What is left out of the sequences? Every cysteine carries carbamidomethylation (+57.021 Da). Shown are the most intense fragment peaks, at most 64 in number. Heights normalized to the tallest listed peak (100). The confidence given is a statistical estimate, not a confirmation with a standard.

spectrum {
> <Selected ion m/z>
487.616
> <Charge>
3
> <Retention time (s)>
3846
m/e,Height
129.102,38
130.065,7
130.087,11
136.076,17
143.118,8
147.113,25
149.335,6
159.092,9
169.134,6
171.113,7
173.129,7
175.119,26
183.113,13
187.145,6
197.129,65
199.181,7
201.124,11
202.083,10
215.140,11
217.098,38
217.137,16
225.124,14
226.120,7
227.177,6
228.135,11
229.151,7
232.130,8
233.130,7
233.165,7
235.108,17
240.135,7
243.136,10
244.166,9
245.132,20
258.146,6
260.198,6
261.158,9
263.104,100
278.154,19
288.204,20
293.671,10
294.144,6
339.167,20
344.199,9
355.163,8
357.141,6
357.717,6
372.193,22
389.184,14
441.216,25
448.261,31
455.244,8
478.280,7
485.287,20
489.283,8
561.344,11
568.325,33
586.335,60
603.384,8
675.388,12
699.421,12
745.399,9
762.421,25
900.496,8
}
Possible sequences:
  KGWLTISNIGIMK (confident, 99%)
Chemical formula: C67H113N17O17S
Calculated monoisotopic mass: 1459.8221 Da
Bond coverage: 8 of 12
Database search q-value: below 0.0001
Protein: Dynamin-3 (DNM3, A0A6J2EQJ0)
Observed mass: 1459.826 Da
Residues the ladder does not order: K1-L4, G10-I11
Peak identities:
* 129.102 = y1-H2O
* 130.087 = y1-NH3
* 147.113 = y1
* 159.092 = Imm-W
* 278.154 = y2
* 293.671 = b5(2+)
* 448.261 = y4
* 485.287 = b4
* 561.344 = y5
* 568.325 = b5-H2O
* 586.335 = b5
* 675.388 = y6
* 699.421 = b6
* 745.399 = y7-NH3
* 762.421 = y7
* 900.496 = b8

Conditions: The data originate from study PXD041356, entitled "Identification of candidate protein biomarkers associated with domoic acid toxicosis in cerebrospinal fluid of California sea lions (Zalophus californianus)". Sampled organism(s): Zalophus californianus. Experimental condition: material: cerebrospinal fluid; setting: stranded animals in rehabilitation, collected post-mortem. Protein digestion was performed with trypsin. The measurements were made on Orbitrap Fusion Lumos.